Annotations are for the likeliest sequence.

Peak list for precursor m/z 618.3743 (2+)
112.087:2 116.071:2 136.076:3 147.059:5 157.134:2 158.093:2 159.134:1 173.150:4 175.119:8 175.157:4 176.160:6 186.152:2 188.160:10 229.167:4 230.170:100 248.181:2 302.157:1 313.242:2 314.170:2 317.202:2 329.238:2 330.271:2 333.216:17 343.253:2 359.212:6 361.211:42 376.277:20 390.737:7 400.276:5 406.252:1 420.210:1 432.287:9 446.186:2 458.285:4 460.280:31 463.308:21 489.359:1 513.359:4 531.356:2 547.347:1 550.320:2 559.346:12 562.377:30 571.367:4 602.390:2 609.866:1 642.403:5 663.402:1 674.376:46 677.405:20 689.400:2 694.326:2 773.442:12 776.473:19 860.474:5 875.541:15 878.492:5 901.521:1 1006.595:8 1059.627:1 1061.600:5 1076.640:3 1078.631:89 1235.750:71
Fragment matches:
- y1 +K[+229.1629], 376.277
- y2 +S, 463.308
- y3 +V, 562.377
- y4 +D, 677.405
- y5 +V, 776.473
- y6 +V, 875.541
- b1 +[+229.1629]-M, 361.211
- b2 +V, 460.280
- b3 +V, 559.346
- b4 +D, 674.376
- b5 +V, 773.442
- b6 +S, 860.474
- a1, 333.216
- a2, 432.287
- a3, 531.356
- precursor-NH3++, 609.866
- precursor, 1235.750
- VVD internal, 314.170
- intact tag, 230.170
Peptide: [+229.1629]-MVVDVSK[+229.1629] (secure)
Modified residues: a TMT 6/10/11-plex tag on the N-terminus and a TMT 6/10/11-plex tag on K7
Calculated monoisotopic mass: 1234.7361 Da
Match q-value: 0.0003

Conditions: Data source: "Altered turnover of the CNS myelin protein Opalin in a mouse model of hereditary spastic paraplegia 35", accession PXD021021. Source species: Mus musculus. Conditions of this sample: material: brain myelin; mixed conditions: wild type and FA2H knockout at 6, 13 and 17 months. Proteins were digested with trypsin. Tandem mass spectra were obtained on LTQ Orbitrap Velos. Peaks come from MaxQuant's processed lists, in which most multiply charged fragments are given as 1+.